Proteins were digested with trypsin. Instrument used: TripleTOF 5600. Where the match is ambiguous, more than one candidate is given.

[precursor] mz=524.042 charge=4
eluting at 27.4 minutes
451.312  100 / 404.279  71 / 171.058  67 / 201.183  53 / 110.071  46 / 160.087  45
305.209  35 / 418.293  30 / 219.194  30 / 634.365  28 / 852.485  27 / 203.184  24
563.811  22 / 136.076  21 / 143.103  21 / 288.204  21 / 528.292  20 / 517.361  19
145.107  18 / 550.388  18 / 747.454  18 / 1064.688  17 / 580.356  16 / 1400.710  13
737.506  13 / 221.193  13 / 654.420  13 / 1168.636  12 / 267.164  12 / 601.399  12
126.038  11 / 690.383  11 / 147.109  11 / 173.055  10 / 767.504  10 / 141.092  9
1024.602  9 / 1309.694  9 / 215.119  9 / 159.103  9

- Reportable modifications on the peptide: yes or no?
  Yes. Modification entry: an iTRAQ 8-plex tag on the N-terminus, carbamidomethylation on C8 and an iTRAQ 8-plex tag on K12.

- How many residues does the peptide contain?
  Residues: 12.

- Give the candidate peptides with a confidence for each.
  [+304.2054]-IVHLQETC[+57.0215]DLEK[+304.2054] (confidence 99%)

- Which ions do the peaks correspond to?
  451.312 -> y1, 580.356 -> y2, 418.293 -> b1, 517.361 -> b2, 654.420 -> b3, 767.504 -> b4, 1024.602 -> b6, 1400.710 -> b9, 110.071 -> imm(H), 305.209 -> tag ion

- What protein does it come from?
  Neurolysin, mitochondrial (Nln, Q91YP2), residues 146 to 157.